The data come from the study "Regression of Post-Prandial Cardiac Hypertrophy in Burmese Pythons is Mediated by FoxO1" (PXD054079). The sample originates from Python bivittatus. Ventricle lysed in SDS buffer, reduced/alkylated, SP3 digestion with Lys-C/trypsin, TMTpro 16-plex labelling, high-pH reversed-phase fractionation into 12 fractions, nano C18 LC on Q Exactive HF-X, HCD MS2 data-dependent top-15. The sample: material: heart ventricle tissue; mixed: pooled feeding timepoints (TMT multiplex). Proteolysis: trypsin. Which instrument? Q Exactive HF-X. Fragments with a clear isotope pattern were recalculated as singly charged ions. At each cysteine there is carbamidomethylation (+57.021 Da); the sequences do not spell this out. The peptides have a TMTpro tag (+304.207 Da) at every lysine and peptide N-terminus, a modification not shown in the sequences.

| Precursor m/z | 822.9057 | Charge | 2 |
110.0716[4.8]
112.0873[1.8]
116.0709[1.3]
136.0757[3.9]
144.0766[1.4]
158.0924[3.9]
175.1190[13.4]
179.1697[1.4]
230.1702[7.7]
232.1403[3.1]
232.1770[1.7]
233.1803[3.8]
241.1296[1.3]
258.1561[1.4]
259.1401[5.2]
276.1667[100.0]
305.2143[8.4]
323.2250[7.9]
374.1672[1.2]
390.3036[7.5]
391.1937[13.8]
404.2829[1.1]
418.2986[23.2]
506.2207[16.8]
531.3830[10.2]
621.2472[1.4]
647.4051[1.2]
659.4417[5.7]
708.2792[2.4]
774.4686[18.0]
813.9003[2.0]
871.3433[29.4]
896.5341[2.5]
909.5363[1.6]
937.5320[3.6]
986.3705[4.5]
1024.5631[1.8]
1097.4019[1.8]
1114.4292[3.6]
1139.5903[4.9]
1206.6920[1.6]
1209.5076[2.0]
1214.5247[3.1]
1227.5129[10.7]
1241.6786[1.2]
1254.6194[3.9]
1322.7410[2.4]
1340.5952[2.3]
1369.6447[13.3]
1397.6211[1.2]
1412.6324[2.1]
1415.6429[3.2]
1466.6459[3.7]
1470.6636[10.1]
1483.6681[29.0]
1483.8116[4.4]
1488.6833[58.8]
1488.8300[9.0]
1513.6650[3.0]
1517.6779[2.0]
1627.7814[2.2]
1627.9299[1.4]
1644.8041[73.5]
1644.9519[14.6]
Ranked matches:
* LLQDYSDDDTR: almost certain
Mods: only the fixed ones
Theoretical neutral mass: 1643.7963 Da
Precursor mass error: +0.3 ppm
Share of listed intensity explained: 67%
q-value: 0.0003
From protein: Utrophin isoform X1 (UTRN, A0A9F3QUL7)
Position in protein: 2441-2451
Observed mass: 1643.797 Da
Ion assignments: [(175.1190, "y1"), (276.1667, "y2"), (391.1937, "y3"), (506.2207, "y4"), (621.2472, "y5"), (708.2792, "y6"), (871.3433, "y7"), (986.3705, "y8"), (1114.4292, "y9"), (1227.5129, "y10"), (418.2986, "b1"), (531.3830, "b2"), (659.4417, "b3"), (774.4686, "b4"), (937.5320, "b5"), (1024.5631, "b6"), (1139.5903, "b7"), (1254.6194, "b8"), (1369.6447, "b9"), (158.0924, "y1-NH3"), (258.1561, "y2-H2O"), (259.1401, "y2-NH3"), (374.1672, "y3-NH3"), (1097.4019, "y9-NH3"), (1209.5076, "y10-H2O"), (390.3036, "a1"), (909.5363, "a5"), (813.9003, "p-H2O++"), (1644.8041, "p"), (112.0873, "immonium R-NH3"), (136.0757, "immonium Y"), (305.2143, "tag ion")]